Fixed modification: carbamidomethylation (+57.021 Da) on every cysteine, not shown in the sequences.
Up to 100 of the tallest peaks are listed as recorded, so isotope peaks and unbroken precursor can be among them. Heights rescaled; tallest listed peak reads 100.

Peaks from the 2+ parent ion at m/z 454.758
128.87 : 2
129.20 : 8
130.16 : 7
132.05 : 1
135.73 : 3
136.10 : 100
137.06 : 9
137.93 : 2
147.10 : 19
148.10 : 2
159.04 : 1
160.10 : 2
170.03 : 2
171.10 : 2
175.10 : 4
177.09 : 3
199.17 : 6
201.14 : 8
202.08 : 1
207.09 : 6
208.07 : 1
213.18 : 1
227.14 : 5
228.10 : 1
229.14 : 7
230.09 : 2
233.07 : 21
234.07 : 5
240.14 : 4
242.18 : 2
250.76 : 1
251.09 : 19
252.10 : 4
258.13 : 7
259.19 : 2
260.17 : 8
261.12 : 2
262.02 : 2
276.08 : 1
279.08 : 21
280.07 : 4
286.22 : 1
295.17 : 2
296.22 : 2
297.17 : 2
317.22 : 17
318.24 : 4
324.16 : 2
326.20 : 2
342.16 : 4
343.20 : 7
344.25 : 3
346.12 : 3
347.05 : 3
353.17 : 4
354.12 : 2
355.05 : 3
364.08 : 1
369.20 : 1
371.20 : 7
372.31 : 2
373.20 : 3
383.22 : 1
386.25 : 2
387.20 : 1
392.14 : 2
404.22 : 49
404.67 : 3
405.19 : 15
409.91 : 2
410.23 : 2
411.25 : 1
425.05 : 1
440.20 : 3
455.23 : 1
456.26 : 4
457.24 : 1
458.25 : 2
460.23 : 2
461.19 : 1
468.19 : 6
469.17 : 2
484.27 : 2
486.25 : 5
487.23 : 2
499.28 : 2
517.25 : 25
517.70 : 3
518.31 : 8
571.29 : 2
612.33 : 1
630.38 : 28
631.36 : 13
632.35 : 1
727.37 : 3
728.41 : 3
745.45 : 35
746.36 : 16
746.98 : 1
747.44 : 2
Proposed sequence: YDLISGLK [0.99]
Mods: none | Formula: C42H69N9O13 | Calculated mass: 907.5015 Da | Matched intensity: 40% | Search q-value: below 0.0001 | Species: Trichodesmium erythraeum | Measured neutral mass: 907.501 Da
Explained peaks:
147.10	y1
260.17	y2
317.22	y3
404.22	y4
517.25	y5
630.38	y6
745.45	y7
279.08	b2
392.14	b3
242.18	y2-H2O
386.25	y4-H2O
251.09	a2
631.36	y6 isotope
746.36	y7 isotope

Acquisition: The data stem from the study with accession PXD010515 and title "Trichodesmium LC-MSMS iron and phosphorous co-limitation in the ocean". Organism(s): Trichodesmium erythraeum IMS101. Experimental condition: strain: IMS101. Digested with trypsin. What were the spectra measured on? Orbitrap Fusion. Fragment tolerance: 0.5 m/z.